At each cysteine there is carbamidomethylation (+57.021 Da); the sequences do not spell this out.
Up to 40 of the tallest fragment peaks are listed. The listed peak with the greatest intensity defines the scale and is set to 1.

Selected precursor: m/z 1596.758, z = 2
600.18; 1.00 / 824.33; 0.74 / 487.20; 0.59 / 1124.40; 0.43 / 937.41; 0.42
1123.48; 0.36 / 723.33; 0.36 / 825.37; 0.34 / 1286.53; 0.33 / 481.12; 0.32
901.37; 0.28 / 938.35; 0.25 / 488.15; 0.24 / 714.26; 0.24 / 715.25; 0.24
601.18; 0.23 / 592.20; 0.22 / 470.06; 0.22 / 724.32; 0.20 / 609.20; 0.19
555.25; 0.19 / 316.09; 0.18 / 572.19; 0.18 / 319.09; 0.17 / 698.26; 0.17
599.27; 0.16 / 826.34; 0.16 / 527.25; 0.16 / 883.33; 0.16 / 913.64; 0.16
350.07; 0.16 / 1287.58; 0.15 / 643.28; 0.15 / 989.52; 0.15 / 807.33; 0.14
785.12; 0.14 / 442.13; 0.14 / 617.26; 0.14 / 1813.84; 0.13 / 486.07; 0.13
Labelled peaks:
481.12,y4
609.20,y5 +Q
723.33,y6 +N
824.33,y7 +T
937.41,y8 +L
1123.48,y9 +W
1286.53,y10 +Y
617.26,b6
592.20,y5-NH3
807.33,y7-NH3
316.09,b3-NH3
486.07,b5-H2O
487.20,b5-NH3
599.27,b6-H2O
600.18,b6-NH3
714.26,b7-H2O
901.37,b9-NH3
488.15,b5-NH3 M+1
601.18,b6-NH3 M+1
724.32,y6 M+1
825.37,y7 M+1
938.35,y8 M+1
1287.58,y10 M+1
Candidate: QGFGNIDGEYWLGLENIYWLTNQGNYK
Probability correct: 0.90
PTMs: none
Molecular formula: C148H206N36O44
Calculated mass: 3191.4989 Da
Share of listed intensity explained: 70%

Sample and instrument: The digesting enzyme was trypsin. The data were collected using HCD fragmentation. Fragment m/z values are accurate only to about 0.5.